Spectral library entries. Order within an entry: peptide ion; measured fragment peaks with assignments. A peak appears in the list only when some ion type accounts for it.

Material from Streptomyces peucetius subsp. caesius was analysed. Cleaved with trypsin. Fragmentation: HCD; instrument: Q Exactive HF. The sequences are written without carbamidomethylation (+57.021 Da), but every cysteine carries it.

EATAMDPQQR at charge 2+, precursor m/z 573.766
101.071 ... 6 = Q immonium,
102.055 ... 4 = a1+,
157.108 ... 3 = y1-H2O+,
173.092 ... 22 = a2+,
175.119 ... 12 = y1+,
183.077 ... 8 = b2-H2O+,
201.088 ... 6 = b2+,
226.117 ... 4 = PQ internal,
247.073 ... 3 = MD internal,
284.124 ... 18 = b3-H2O+,
302.134 ... 4 = b3+,
355.161 ... 11 = b4-H2O+,
511.264 ... 4 = y4-NH3+,
528.290 ... 100 = y4+,
643.316 ... 16 = y5+,
774.356 ... 15 = y6+,
845.403 ... 6 = y7+,
946.434 ... 5 = y8+
Estimated confidence: secure, 99%

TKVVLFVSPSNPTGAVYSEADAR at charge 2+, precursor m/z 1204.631
175.119 ... 10 = y1+,
199.144 ... 8 = VV internal,
213.160 ... 6 = VL internal,
230.150 ... 25 = b2+,
246.156 ... 59 = y2+,
261.160 ... 5 = LF internal,
311.208 ... 15 = b3-H2O+,
312.230 ... 11 = VVL internal,
327.239 ... 8 = KVV internal,
329.218 ... 27 = b3+,
360.228 ... 12 = VLF internal,
400.291 ... 6 = a4+,
428.287 ... 26 = b4+,
432.219 ... 9 = y4+,
440.323 ... 8 = KVVL internal,
459.297 ... 16 = VVLF internal,
513.377 ... 7 = a5+,
541.372 ... 21 = b5+,
648.295 ... 10 = y6+,
660.444 ... 7 = a6+,
670.430 ... 7 = b6-H2O+,
688.440 ... 31 = b6+,
769.495 ... 7 = b7-H2O+,
787.508 ... 30 = b7+,
811.358 ... 14 = y7+,
856.527 ... 5 = b8-H2O+,
874.539 ... 19 = b8+,
910.430 ... 5 = y8+,
1038.484 ... 10 = y10+,
1236.587 ... 38 = y12+,
1350.632 ... 7 = y13+,
1437.659 ... 11 = y14+,
1517.696 ... 6 = y15-NH3+,
1534.716 ... 99 = y15+,
1603.747 ... 6 = y16-H2O+,
1604.730 ... 8 = y16-NH3+,
1621.748 ... 100 = y16+,
1720.816 ... 43 = y17+,
1867.898 ... 33 = y18+,
1980.976 ... 17 = y19+
Estimated confidence: secure, 99%

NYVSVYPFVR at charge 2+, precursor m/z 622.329
87.056 ... 3 = a1+,
112.087 ... 3 = R-NH3 immonium,
120.081 ... 11 = F immonium,
136.076 ... 56 = Y immonium,
158.093 ... 3 = y1-NH3+,
159.113 ... 3 = VS-CO internal,
169.097 ... 3 = VS-H2O internal,
175.119 ... 23 = y1+,
187.109 ... 5 = VS internal,
217.134 ... 5 = PF-CO internal,
235.144 ... 6 = YV-CO internal,
245.128 ... 8 = PF internal,
250.119 ... 100 = a2+,
257.162 ... 4 = y2-NH3+,
261.086 ... 6 = b2-NH3+,
263.140 ... 2 = YV internal,
274.188 ... 2 = y2+,
278.114 ... 31 = b2+,
344.199 ... 4 = PFV internal,
359.173 ... 6 = b3-H2O+,
360.153 ... 6 = b3-NH3+,
377.183 ... 23 = b3+,
446.204 ... 6 = b4-H2O+,
501.282 ... 14 = y4-NH3+,
518.310 ... 23 = y4+,
664.350 ... 6 = y5-NH3+,
681.373 ... 26 = y5+,
780.441 ... 13 = y6+,
867.473 ... 84 = y7+,
966.543 ... 46 = y8+
Estimated confidence: secure, 99%

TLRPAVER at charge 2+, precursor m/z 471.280
70.066 ... 40 = P immonium,
72.081 ... 28 = V immonium,
74.061 ... 7 = a1+,
84.045 ... 7 = E-H2O immonium,
86.097 ... 36 = L/I immonium,
102.055 ... 10 = E immonium,
112.088 ... 20 = R-NH3 immonium,
141.103 ... 4 = PA-CO internal,
157.109 ... 8 = y1-H2O+,
158.093 ... 15 = y1-NH3+,
169.097 ... 7 = PA internal,
175.119 ... 100 = y1+,
187.144 ... 60 = a2+,
215.140 ... 17 = b2+,
286.164 ... 5 = y5++,
287.135 ... 8 = y2-NH3+,
343.246 ... 7 = a3+,
354.215 ... 4 = b3-NH3+,
355.701 ... 10 = y6-NH3++,
364.215 ... 5 = y6++,
371.240 ... 23 = b3+,
420.755 ... 5 = y7++,
462.766 ... 8 = precursor-NH3++,
474.263 ... 4 = y4+,
539.333 ... 10 = b5+,
553.315 ... 4 = y5-H2O+,
554.294 ... 4 = y5-NH3+,
571.321 ... 79 = y5+,
610.404 ... 8 = a6+,
638.399 ... 15 = b6+,
710.398 ... 15 = y6-NH3+,
739.442 ... 9 = a7+,
767.442 ... 18 = b7+
Estimated confidence: secure, 99%

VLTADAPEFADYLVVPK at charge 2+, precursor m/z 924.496
129.103 ... 21 = y1-H2O+,
130.087 ... 11 = y1-NH3+,
136.076 ... 20 = Y immonium,
147.113 ... 24 = y1+,
185.165 ... 89 = a2+,
213.160 ... 75 = b2+,
226.155 ... 22 = y2-H2O+,
244.166 ... 100 = y2+,
258.107 ... 18 = ADA internal,
288.120 ... 86 = TAD internal,
296.197 ... 26 = b3-H2O+,
314.208 ... 31 = b3+,
343.235 ... 29 = y3+,
359.158 ... 24 = TADA internal,
367.235 ... 18 = b4-H2O+,
374.172 ... 24 = PEF internal,
401.200 ... 14 = LTAD internal,
442.305 ... 11 = y4+,
445.210 ... 28 = APEF internal,
482.260 ... 23 = b5-H2O+,
500.268 ... 13 = b5+,
553.296 ... 13 = b6-H2O+,
560.236 ... 61 = PEFAD internal,
571.308 ... 12 = b6+,
718.449 ... 22 = y6+,
723.296 ... 19 = PEFADY internal,
1277.678 ... 92 = y11+,
1348.713 ... 18 = y12+
Estimated confidence: secure, 99%